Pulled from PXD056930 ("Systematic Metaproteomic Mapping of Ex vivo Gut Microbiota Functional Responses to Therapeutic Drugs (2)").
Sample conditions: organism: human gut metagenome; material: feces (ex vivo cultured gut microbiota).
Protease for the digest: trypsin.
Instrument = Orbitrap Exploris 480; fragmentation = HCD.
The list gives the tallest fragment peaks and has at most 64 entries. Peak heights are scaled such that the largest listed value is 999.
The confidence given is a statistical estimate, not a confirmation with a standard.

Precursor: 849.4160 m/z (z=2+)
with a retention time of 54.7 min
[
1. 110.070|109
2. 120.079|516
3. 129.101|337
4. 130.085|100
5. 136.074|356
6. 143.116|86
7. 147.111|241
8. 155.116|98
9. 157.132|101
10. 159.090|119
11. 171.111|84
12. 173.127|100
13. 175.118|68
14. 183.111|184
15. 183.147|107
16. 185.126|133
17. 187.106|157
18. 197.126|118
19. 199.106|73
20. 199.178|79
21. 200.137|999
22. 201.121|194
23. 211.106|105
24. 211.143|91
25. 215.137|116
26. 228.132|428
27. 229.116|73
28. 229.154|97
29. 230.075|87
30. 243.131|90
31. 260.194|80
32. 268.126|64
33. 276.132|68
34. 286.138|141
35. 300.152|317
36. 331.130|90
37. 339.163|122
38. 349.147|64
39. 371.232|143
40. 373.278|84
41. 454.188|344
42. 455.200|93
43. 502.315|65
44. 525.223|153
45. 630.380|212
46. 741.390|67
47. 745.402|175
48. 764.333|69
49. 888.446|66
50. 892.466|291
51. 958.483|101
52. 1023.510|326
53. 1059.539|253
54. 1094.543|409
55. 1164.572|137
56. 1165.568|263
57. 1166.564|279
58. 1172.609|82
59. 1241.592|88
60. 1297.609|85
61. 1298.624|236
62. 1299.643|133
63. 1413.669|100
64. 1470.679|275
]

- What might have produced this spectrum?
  {"NLGDGFAMFDGAELIK": "99%"}

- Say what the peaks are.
  120.08 imm. F, 129.10 y1-H2O, 130.09 y1-NH3, 143.12 internal-LG-CO, 147.11 y1, 171.11 internal-LG, 200.14 a2, 211.11 b2-NH3, 215.14 internal-EL-CO, 228.13 b2, 230.08 internal-GDG, 243.13 internal-EL, 260.19 y2, 268.13 b3-NH3, 276.13 internal-GFA, 286.14 internal-LGD, 373.28 y3, 502.32 y4, 630.38 y6, 745.40 y7, 892.47 y8, 1023.51 y9, 1094.54 y10, 1241.59 y11, 1298.62 y12, 1413.67 y13, 1470.68 y14

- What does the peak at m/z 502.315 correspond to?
  The signal at m/z 502.315 is annotated y4: the last 4 residues (ELIK), charge 1+.

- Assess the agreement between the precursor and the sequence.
  The theoretical value, m/z 849.4138, yields a relative error of +2.6 ppm.

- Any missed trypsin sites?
  None were missed.

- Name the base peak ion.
  The signal at m/z 200.137 is annotated a2: the first 2 residues (NL), charge 1+, minus CO.